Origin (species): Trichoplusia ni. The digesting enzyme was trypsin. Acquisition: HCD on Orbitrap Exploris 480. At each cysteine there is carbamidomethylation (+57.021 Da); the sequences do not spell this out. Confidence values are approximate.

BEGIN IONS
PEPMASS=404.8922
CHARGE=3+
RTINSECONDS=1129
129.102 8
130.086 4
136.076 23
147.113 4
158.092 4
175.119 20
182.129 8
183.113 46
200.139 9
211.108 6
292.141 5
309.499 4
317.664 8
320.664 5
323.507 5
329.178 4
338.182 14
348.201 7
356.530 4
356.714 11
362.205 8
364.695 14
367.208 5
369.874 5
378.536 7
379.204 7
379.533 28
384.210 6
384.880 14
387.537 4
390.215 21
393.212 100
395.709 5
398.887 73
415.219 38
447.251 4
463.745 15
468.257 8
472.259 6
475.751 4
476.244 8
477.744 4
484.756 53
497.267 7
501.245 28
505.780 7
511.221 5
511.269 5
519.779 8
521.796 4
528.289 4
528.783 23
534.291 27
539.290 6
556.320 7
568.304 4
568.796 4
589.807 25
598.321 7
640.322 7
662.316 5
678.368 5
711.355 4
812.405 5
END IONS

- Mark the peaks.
  136.076 → imm(Y)
158.092 → y1-17
175.119 → y1
200.139 → a2
211.108 → b2-17
320.664 → y4-17^2
329.178 → y4^2
338.182 → y2
348.201 → b6-17^2
356.714 → b6^2
362.205 → y8^3
364.695 → y5^2
367.208 → b3-17
398.887 → precursor-18^3
415.219 → y6^2
468.257 → b4-17
484.756 → y7-17^2
501.245 → y3
511.269 → b8-17^2
519.779 → b8^2
534.291 → y8-17^2
539.290 → b5-17
556.320 → b5
640.322 → y4-17
711.355 → y5-17
812.405 → y6-17

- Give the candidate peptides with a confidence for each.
  QVRTARYYR (prob. 0.99)